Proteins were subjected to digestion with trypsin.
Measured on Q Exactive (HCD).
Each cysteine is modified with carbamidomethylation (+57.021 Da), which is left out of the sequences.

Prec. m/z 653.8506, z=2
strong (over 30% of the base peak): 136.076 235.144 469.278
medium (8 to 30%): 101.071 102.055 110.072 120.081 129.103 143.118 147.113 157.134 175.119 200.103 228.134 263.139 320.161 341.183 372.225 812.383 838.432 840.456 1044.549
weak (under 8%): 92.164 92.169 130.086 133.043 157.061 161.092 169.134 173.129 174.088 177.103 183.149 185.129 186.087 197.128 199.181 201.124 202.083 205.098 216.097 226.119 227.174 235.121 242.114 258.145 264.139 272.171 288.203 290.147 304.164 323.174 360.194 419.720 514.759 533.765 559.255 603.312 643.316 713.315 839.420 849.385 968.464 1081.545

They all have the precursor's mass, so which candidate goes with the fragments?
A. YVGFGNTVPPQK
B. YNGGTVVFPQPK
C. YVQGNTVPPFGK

Best fit: A
Count of matched b and y ions: 7 for A, 3 for B and 3 for C.

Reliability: 99%
Fragment annotation:
- 101.07: imm. Q
- 120.08: imm. F
- 129.10: y1-H2O
- 130.09: y1-NH3
- 136.08: imm. Y
- 147.11: y1
- 169.13: internal-VP-CO
- 173.13: internal-TV-CO
- 177.10: internal-GF-CO
- 197.13: internal-VP
- 201.12: internal-TV
- 205.10: internal-GF
- 216.10: internal-NT
- 226.12: internal-PQ
- 235.14: a2
- 258.15: y2-NH3
- 263.14: b2
- 304.16: internal-VGF
- 320.16: b3
- 323.17: internal-PPQ
- 372.23: y3
- 469.28: y4
- 840.46: y8
- 1044.55: y10